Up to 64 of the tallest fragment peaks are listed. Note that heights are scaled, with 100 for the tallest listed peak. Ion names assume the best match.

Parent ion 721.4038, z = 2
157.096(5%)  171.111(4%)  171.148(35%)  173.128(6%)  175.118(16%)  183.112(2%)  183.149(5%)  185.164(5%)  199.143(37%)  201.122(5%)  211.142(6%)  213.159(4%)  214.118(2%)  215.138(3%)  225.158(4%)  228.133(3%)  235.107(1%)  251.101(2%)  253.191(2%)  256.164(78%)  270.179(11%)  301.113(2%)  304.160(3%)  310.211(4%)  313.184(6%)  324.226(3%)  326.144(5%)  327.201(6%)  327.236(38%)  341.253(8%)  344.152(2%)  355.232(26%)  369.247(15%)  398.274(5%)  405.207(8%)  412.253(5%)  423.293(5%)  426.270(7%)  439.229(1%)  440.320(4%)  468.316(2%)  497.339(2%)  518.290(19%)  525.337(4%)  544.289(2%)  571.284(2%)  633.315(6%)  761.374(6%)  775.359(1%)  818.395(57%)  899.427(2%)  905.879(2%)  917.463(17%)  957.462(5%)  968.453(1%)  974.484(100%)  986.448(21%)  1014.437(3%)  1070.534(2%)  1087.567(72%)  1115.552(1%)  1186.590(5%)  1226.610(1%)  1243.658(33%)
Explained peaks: 175.12 -> y1, 304.16 -> y2, 405.21 -> y3, 518.29 -> y4, 633.32 -> y5, 761.37 -> y6, 818.40 -> y7, 917.46 -> y8, 974.48 -> y9, 1087.57 -> y10, 544.29 -> y10²⁺, 1243.66 -> y12, 199.14 -> b2, 256.16 -> b3, 355.23 -> b4, 468.32 -> b5, 525.34 -> b6, 957.46 -> y9-NH3, 1070.53 -> y10-NH3, 171.15 -> a2, 327.24 -> a4, 440.32 -> a5, 497.34 -> a6, 157.10 -> VG internal, 171.11 -> IG internal, 185.16 -> VI-CO internal, 213.16 -> VI internal, 214.12 -> GVG internal, 215.14 -> IT internal, 270.18 -> GVI internal, 301.11 -> GQD internal, 327.20 -> GVIG internal, 369.25 -> VGVI internal
Sequence: VVGVIGVGQDITER 0.99
Modified residues: none | Monoisotopic mass: 1440.7936 Da | Precursor error: -0.4 ppm | Matched intensity: 83% | Backbone bonds with an ion: 12 of 13 | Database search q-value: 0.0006 | Measured neutral mass: 1440.793 Da

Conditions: Digestion: trypsin. Instrument used: Q Exactive. Fragmentation used: HCD.